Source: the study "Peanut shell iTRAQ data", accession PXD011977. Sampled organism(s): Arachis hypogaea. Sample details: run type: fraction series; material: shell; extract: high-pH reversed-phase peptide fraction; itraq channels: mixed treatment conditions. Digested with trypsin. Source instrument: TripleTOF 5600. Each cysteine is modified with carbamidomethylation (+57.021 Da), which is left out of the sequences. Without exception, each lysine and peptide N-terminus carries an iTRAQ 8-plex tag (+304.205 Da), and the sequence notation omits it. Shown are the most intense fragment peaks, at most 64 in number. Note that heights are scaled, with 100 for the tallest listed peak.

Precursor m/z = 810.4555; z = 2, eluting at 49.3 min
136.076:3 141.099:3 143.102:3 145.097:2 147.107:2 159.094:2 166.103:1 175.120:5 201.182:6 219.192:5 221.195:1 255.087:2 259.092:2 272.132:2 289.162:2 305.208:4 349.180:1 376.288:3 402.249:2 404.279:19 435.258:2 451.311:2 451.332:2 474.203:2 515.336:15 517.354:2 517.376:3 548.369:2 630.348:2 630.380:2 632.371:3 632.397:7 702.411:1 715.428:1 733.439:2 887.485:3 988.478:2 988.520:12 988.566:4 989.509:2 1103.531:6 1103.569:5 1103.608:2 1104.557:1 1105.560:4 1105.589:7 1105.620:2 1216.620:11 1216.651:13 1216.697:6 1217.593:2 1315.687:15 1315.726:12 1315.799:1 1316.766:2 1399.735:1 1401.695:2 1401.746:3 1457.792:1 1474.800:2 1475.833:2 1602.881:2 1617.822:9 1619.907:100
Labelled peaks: 175.120 y(1)+, 289.162 y(2)+, 402.249 y(3)+, 515.336 y(4)+, 630.348 y(5)+, 887.485 y(7)+, 988.520 y(8)+, 1103.531 y(9)+, 1216.620 y(10)+, 404.279 b(1)+, 632.397 b(3)+, 733.439 b(4)+, 1105.589 b(7)+, 272.132 y(2)-NH3+, 715.428 b(4)-H2O+, 376.288 a(1)+, 1619.907 p+, 159.094 W immonium
Call: VIN(deam)TWADIINR, 99%
Error: -1.3 ppm; Intensity explained: 57%; Observed mass: 1618.896 Da